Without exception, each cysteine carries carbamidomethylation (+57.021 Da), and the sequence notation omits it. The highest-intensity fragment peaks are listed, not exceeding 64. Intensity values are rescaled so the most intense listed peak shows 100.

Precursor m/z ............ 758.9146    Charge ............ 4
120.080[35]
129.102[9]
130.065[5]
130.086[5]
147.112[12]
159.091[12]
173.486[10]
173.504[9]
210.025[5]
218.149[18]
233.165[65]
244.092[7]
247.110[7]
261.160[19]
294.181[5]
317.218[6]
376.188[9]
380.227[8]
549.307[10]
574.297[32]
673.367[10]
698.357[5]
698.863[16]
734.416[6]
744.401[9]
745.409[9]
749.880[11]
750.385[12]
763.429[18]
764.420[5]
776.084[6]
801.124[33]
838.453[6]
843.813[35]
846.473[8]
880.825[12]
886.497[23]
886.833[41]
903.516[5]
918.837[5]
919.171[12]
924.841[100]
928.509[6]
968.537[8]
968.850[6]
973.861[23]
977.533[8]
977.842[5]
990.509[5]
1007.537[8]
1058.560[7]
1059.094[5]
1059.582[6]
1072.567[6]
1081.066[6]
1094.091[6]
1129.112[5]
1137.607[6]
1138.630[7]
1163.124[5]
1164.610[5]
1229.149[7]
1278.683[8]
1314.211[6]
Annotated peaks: 924.84 = y(26)^3, 233.17 = a(2), 886.83 = y(25)^3 isotope, 843.81 = y(24)^3, 120.08 = imm F, 801.12 = y(23)^3, 973.86 = y(27)^3, 886.50 = y(25)^3, 261.16 = b(2), 218.15 = y(2), 763.43 = y(22)^3, 147.11 = y(1), 549.31 = y(5), 129.10 = y(1)-H2O, 376.19 = b(3), 846.47 = y(8), 380.23 = y(7)^2, 244.09 = internal DQ, 1058.56 = b(19)^2, 1094.09 = b(20)^2, 1137.61 = b(21)^2, 734.42 = y(21)^3, 317.22 = y(3), 1129.11 = b(21)-NH3^2, 130.09 = y(1)-NH3
Leading candidate: LFDQQLSPGLRPRPQVPGEASPITMVAK - near certain
Chemical formula: C135H222N38O39S
Error: +0.5 ppm
Bond coverage: 14 of 27
From protein: Phosphatidylinositol 3,4,5-trisphosphate 5-phosphatase 1 (Inpp5d, Q9ES52)
Position in protein: 240-267

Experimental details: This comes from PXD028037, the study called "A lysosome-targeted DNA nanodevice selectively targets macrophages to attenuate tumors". The sample was sourced from Mus musculus. Proteins were cut into peptides with trypsin. The mass spectrometer used was Orbitrap Fusion Lumos, with HCD as the fragmentation method.